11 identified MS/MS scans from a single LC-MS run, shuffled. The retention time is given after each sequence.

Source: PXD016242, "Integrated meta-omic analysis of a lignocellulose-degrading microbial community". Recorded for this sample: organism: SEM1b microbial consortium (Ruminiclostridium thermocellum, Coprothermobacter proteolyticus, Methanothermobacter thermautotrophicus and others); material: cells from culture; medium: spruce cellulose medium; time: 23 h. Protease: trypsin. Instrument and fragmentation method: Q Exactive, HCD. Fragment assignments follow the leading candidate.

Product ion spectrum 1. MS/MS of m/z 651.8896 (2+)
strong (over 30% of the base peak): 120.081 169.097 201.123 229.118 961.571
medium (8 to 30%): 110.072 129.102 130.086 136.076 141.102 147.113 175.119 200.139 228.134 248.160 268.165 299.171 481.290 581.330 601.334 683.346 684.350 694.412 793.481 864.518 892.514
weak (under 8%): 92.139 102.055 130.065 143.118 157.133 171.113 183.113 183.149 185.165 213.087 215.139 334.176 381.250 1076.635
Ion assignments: 129.102 y1-H2O, 130.086 y1-NH3, 136.076 immonium Y, 141.102 internal PA-CO, 143.118 internal AV-CO, 147.113 y1, 169.097 internal PA, 171.113 internal AV, 201.123 a2, 215.139 internal IT, 229.118 b2, 248.160 y2, 268.165 internal PAV, 334.176 internal IGY, 381.250 internal IPAV, 481.290 y9^2+, 581.330 y5, 601.334 internal PAVIGY, 694.412 y6, 793.481 y7, 864.518 y8, 961.571 y9
Candidates, best first:
1. DIIPAVIGYITK | confident, 99%
RT: 61.3 min

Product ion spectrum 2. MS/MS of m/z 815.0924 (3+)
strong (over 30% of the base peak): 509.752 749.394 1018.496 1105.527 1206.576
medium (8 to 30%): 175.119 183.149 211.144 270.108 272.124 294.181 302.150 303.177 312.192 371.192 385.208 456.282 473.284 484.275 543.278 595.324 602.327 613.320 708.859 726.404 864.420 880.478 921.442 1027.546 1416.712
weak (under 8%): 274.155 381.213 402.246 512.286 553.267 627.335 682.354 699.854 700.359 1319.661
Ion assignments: 175.119 y1, 183.149 internal PL-CO, 211.144 internal PL, 270.108 internal PGD, 272.124 internal GVD, 294.181 internal PLT-H2O, 302.150 internal PGF, 303.177 y2, 312.192 internal PLT, 371.192 internal GVDV, 385.208 b4, 402.246 y3, 456.282 a5, 473.284 y4, 484.275 b5, 509.752 y9^2+, 512.286 internal PGFPL, 553.267 y10^2+, 602.327 y5, 699.854 y13-H2O^2+, 700.359 y13-H2O^2+ M+1, 708.859 y13^2+, 726.404 b7, 749.394 y6, 864.420 y7, 880.478 b9, 921.442 y8, 1018.496 y9, 1027.546 b10, 1105.527 y10, 1206.576 y11, 1319.661 y12, 1416.712 y13
Candidates, best first:
1. LGVDVIEPGFPLTSPGDFEAVQR | confident, 99%
RT: 61.0 min

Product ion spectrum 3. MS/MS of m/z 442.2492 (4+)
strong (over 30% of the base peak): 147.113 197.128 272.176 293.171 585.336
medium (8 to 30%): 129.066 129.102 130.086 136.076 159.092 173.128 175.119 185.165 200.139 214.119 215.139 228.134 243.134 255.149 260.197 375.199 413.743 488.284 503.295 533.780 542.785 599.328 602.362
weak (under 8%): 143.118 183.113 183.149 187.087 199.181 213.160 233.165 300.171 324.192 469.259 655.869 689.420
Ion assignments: 129.102 y1-H2O, 130.086 y1-NH3, 147.113 y1, 215.139 a2, 243.134 b2, 260.197 y2, 324.192 b3-H2O, 413.743 y7^2+, 469.259 y8-H2O^2+, 533.780 y9-H2O^2+, 542.785 y9^2+, 599.328 y10^2+, 655.869 y11^2+, 689.420 y6
Candidates, best first:
1. EIVNLLEEHKDSVIK | confident, 99%
RT: 30.8 min

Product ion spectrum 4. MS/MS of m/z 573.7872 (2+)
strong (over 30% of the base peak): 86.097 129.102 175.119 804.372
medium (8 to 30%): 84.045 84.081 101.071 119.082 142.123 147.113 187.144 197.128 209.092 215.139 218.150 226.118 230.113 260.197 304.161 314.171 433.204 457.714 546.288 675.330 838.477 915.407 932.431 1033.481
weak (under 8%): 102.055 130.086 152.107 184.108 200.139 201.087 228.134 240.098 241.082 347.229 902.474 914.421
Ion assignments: 84.045 immonium E-H2O, 86.097 immonium L/I, 101.071 immonium Q, 102.055 immonium E, 175.119 y1, 187.144 a2, 197.128 b2-H2O, 215.139 b2, 230.113 internal TQ, 304.161 y2, 433.204 y3, 457.714 y7-H2O^2+, 546.288 y4, 675.330 y5, 804.372 y6, 914.421 y7-H2O, 915.407 y7-NH3, 932.431 y7, 1033.481 y8
Candidates, best first:
1. LTQEEIEER | confident, 99%
RT: 16.6 min

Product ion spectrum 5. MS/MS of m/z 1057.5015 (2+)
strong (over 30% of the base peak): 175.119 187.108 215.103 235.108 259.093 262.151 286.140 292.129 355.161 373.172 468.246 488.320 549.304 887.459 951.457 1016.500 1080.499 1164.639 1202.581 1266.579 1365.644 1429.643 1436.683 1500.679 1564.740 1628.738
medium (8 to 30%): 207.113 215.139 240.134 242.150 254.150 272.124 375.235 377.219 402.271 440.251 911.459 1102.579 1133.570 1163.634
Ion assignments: 175.119 y1, 187.108 a2, 207.113 internal AY-CO, 215.103 b2, 215.139 internal TI, 235.108 internal AY, 242.150 internal IQ, 262.151 y2, 272.124 b3, 355.161 b4-H2O, 373.172 b4, 375.235 y3, 468.246 b5-H2O, 488.320 y4, 887.459 y8-CH4SO, 951.457 y8, 1016.500 y9-CH4SO, 1080.499 y9, 1202.581 y10-CH4SO, 1266.579 y10, 1365.644 y11-CH4SO, 1429.643 y11, 1436.683 y12-CH4SO, 1500.679 y12, 1564.740 y13-CH4SO, 1628.738 y13
Candidates, best first:
1. DVGTIQAYWESNM[Oxidation]DLISR | confident, 99%
RT: 53.7 min

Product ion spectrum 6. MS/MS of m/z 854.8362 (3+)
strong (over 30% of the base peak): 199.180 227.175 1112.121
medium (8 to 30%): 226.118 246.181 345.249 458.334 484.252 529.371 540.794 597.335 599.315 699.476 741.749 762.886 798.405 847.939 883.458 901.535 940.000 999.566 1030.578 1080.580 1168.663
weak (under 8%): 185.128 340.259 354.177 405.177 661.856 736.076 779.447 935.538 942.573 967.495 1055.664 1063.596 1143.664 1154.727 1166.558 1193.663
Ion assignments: 185.128 internal AI, 199.180 a2, 226.118 internal PQ, 227.175 b2, 246.181 y2, 340.259 b3, 345.249 y3, 354.177 internal PQQ, 458.334 y4, 529.371 y5, 699.476 y7, 741.749 y20^3+, 779.447 y21^3+, 901.535 y9, 935.538 y17^2+, 999.566 y18^2+, 1030.578 y10, 1063.596 y19^2+, 1112.121 y20^2+, 1143.664 y11, 1168.663 y21^2+
Candidates, best first:
1. LILPQQQTIRDILESDAVAIVVK | confident, 99%
RT: 62.4 min

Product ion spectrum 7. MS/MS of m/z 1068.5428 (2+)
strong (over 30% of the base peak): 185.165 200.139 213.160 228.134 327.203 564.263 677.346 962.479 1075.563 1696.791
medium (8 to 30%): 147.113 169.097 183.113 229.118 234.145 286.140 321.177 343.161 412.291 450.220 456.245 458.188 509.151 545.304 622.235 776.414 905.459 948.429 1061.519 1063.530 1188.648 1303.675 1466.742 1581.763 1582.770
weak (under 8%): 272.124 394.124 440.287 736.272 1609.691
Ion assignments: 147.113 y1, 185.165 a2, 200.139 internal LN-CO, 213.160 b2, 228.134 internal LN, 229.118 internal ID, 234.145 y2, 286.140 internal GEV, 321.177 y3, 327.203 b3, 343.161 internal NID, 394.124 internal DDY, 412.291 a4, 440.287 b4, 450.220 y4, 456.245 internal LNID, 458.188 internal NIDD, 509.151 internal DDYD, 564.263 y5, 677.346 y6, 776.414 y7, 905.459 y8, 948.429 b8, 962.479 y9, 1061.519 b9, 1075.563 y10, 1188.648 y11, 1303.675 y12, 1466.742 y13, 1581.763 y14, 1582.770 y14 M+1, 1696.791 y15
Candidates, best first:
1. VLNIDDYDLIGEVINESSK | confident, 99%
RT: 63.9 min

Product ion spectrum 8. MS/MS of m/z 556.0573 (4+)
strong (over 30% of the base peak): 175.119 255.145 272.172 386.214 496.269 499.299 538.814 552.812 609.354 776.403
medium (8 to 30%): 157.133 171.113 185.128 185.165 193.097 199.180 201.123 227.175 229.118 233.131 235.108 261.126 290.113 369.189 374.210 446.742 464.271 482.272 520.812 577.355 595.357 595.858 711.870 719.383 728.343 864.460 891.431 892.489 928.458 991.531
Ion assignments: 171.113 internal GI, 175.119 y1, 199.180 internal LI-CO, 201.123 internal LD-CO, 227.175 internal LI, 229.118 internal LD, 233.131 internal M[Oxidation]L-CO, 255.145 y2-NH3, 261.126 internal M[Oxidation]L, 272.172 y2, 369.189 y3-NH3, 374.210 internal M[Oxidation]LI, 386.214 y3, 482.272 y4-NH3, 496.269 b8^2+, 499.299 y4, 552.812 b9^2+, 609.354 b10^2+, 719.383 y6, 776.403 y7, 891.431 y8, 991.531 b8
Candidates, best first:
1. M[Oxidation]KDKLVM[Oxidation]LIILDGYGINPR | confident, 99%
RT: 44.5 min

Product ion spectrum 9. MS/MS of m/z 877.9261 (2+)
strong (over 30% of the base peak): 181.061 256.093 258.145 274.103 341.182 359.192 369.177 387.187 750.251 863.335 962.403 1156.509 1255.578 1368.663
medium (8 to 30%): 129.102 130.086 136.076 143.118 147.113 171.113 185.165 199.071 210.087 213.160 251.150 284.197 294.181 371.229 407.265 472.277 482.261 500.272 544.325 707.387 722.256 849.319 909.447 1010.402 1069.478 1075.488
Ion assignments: 129.102 y1-H2O, 130.086 y1-NH3, 136.076 immonium Y, 143.118 internal GI-CO, 147.113 y1, 171.113 internal GI, 185.165 internal LV-CO, 199.071 b2-H2O, 213.160 internal LV, 251.150 internal HI, 256.093 b3-H2O, 258.145 internal SGI, 274.103 b3, 284.197 internal GIL, 294.181 y2, 359.192 a4, 369.177 b4-H2O, 371.229 internal SGIL, 387.187 b4, 407.265 y3, 472.277 a5, 482.261 b5-H2O, 500.272 b5, 544.325 y4, 707.387 y5, 909.447 y7, 1069.478 y8, 1156.509 y9, 1255.578 y10, 1368.663 y11
Candidates, best first:
1. ESGILVSC[Carbamidomethyl]SDYHIFK | confident, 99%
RT: 37.1 min

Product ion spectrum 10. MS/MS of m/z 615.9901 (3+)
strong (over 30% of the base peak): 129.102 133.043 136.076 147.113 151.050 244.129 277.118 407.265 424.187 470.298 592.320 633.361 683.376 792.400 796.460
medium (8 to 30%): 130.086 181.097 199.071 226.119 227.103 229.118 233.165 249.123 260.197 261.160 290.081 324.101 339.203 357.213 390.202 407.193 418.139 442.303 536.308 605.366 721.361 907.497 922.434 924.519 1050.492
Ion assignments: 129.102 y1-H2O, 130.086 y1-NH3, 133.043 immonium C(cam), 136.076 immonium Y, 147.113 y1, 226.119 b2-H2O, 227.103 b2-NH3, 229.118 internal DL, 233.165 internal IF-CO, 244.129 b2, 249.123 internal FE-CO, 260.197 y2, 261.160 internal IF, 277.118 internal FE, 290.081 internal C[Carbamidomethyl]E, 324.101 internal YC[Carbamidomethyl], 339.203 b3-H2O, 357.213 b3, 390.202 internal IFE, 407.265 y3, 418.139 internal C[Carbamidomethyl]EQ, 424.187 internal FEF, 442.303 a4, 470.298 b4, 536.308 y4, 605.366 a5, 633.361 b5, 683.376 y5, 796.460 y6, 907.497 y7-NH3, 922.434 b7, 924.519 y7, 1050.492 b8
Candidates, best first:
1. KDLIYC[Carbamidomethyl]EQIFEFIK | confident, 99%
RT: 51.6 min

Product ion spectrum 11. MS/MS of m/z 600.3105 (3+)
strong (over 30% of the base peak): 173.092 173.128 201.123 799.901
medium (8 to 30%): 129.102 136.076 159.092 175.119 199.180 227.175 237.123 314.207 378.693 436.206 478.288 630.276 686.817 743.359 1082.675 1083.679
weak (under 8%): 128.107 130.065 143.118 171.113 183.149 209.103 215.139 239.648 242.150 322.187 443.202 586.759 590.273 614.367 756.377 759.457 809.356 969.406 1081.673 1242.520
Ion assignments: 136.076 immonium Y, 159.092 immonium W, 173.128 a2, 175.119 y1, 199.180 internal LL-CO, 201.123 b2, 227.175 internal LL, 239.648 y3^2+, 314.207 b3, 322.187 y2, 378.693 y5^2+, 436.206 y6^2+, 478.288 y3, 586.759 y8^2+, 630.276 y9^2+, 686.817 y10^2+, 743.359 y11^2+, 756.377 y5, 799.901 y12^2+, 969.406 y7-NH3, 1242.520 y9-NH3
Candidates, best first:
1. TVLLLSWDDYDRFR | confident, 99%
RT: 50.9 min